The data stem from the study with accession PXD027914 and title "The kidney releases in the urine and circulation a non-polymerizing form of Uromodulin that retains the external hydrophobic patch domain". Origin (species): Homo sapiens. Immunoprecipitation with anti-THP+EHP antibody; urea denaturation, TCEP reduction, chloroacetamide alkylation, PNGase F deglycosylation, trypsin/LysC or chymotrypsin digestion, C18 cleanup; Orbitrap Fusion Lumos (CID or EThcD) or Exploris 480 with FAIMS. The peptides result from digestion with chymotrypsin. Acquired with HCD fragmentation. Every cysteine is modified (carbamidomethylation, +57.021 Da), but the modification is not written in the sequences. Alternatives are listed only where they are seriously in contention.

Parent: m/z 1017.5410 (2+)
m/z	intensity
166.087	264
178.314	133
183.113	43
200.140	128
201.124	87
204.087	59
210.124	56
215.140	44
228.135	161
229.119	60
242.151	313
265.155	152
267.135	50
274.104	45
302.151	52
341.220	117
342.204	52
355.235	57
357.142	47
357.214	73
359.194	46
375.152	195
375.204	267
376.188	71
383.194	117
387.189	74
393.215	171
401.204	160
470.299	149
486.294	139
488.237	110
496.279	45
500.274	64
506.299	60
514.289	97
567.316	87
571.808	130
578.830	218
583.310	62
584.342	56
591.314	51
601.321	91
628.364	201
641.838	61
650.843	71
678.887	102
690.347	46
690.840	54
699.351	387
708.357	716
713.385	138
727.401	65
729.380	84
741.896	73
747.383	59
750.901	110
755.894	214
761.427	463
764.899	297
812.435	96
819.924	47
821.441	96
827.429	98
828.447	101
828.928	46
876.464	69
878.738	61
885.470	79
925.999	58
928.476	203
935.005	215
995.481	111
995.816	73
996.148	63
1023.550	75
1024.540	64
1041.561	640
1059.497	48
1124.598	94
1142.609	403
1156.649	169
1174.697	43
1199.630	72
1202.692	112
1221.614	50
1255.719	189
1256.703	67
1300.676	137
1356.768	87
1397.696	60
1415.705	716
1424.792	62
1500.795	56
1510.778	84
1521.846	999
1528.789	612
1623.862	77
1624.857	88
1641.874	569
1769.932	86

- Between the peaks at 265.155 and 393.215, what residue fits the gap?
  Delta = 128.060; match: glutamine (Q) (residue mass 128.059).

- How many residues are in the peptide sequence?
  18 residues in total.

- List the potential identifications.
  KVEINENTLTGTDIIQVF, 99%

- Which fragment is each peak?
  {"166.09": "y1", "200.14": "internal-IN-CO", "201.12": "internal-VE-CO", "215.14": "internal-TL", "228.14": "internal-IN", "229.12": "internal-VE", "242.15": "internal-IQ", "265.16": "y2", "274.10": "internal-GTD", "341.22": "internal-IQV", "342.20": "internal-VEI", "355.24": "internal-IIQ", "357.21": "b3", "375.15": "internal-TGTD", "375.20": "y3-H2O", "376.19": "y3-NH3", "387.19": "internal-GTDI", "393.22": "y3", "470.30": "b4", "506.30": "y4", "567.32": "b5-NH3", "571.81": "b10++", "584.34": "b5", "591.31": "b11-H2O++", "641.84": "b12-H2O++", "650.84": "b12++", "699.35": "b13-H2O++", "708.36": "b13++", "713.39": "b6", "755.89": "b14-H2O++", "764.90": "b14++", "812.44": "b15-H2O++", "821.44": "b15++", "827.43": "b7", "876.46": "b16-H2O++", "885.47": "b16++", "926.00": "b17-H2O++", "928.48": "b8", "935.01": "b17++", "1023.55": "b9-H2O", "1024.54": "b9-NH3", "1041.56": "b9", "1124.60": "b10-H2O", "1142.61": "b10", "1199.63": "b11", "1300.68": "b12", "1397.70": "b13-H2O", "1415.71": "b13", "1500.80": "a14", "1510.78": "b14-H2O", "1528.79": "b14", "1623.86": "b15-H2O", "1624.86": "b15-NH3", "1641.87": "b15", "1769.93": "b16"}

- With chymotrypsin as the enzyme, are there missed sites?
  Yes, 1: after L9.

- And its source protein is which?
  Protocadherin Fat 4 (FAT4, Q6V0I7), residues 2160 to 2177.

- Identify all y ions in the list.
  y1, y2, y3 and y4.

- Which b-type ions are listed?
  b3, b4, b5, b6, b7, b8, b9, b10, b11, b12, b13, b14, b15, b16 and b17.